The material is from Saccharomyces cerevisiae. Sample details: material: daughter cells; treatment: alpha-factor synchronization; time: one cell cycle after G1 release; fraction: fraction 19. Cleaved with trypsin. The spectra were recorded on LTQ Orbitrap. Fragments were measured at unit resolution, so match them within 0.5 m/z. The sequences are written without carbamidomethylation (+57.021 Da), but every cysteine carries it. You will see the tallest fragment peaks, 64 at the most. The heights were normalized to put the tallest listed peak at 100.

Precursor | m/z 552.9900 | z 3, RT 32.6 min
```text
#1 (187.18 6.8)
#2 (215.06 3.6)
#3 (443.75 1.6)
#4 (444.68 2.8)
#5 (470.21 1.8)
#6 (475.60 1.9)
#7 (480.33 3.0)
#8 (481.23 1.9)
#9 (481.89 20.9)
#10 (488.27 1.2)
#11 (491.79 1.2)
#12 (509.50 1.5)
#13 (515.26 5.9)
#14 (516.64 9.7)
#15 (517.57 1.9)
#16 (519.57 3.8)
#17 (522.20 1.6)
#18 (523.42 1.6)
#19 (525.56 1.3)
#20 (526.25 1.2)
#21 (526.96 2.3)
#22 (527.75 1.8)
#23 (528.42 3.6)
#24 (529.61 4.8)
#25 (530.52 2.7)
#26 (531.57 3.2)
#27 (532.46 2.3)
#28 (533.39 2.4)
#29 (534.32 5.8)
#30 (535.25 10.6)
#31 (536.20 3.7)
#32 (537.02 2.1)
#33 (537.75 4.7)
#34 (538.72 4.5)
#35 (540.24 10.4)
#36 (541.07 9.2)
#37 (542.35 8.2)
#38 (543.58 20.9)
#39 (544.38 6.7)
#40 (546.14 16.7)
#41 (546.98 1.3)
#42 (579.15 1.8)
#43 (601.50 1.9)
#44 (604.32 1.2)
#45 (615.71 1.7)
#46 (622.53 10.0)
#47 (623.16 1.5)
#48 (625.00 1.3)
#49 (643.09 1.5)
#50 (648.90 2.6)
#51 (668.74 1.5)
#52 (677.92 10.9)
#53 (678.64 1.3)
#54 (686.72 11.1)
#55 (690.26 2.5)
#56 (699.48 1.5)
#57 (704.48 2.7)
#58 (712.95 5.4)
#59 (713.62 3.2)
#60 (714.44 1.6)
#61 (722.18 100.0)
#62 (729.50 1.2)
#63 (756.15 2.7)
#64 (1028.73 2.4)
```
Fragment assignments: y9 1028.73; y11^2+ +SK 622.53; y12^2+ +Q 686.72; y13^2+ +A 722.18; y13^3+ 481.89; b2 +TL 215.06; b14^2+ 756.15; y13-H2O^2+ 712.95
Rank 1: TLAQSKPSDKEVILK (near certain)
Chemical formula: C73H129N19O24
Error: +1.4 ppm
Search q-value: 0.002
Source protein: Nucleoporin NUP145 (NUP145, P49687)
Species: Saccharomyces cerevisiae
Stretches of unproven order: T1-L2, S5-K6, P7-L14